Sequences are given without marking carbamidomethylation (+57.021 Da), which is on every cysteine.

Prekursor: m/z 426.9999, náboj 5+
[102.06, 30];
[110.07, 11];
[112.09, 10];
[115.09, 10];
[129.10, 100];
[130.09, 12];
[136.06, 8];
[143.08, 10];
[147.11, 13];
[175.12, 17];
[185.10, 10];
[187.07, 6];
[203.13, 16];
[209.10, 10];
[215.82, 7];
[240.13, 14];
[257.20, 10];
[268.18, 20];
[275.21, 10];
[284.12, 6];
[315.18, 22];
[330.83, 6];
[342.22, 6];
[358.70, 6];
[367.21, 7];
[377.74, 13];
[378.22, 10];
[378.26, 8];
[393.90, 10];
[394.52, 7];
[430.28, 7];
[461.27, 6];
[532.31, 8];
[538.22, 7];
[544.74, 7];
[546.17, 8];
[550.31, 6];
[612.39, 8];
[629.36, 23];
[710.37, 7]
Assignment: unknown

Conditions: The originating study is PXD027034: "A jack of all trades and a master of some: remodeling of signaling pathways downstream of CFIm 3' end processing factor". The sample was sourced from Homo sapiens. Sample details: material: cultured cells (cell line). Source instrument: Q Exactive HF.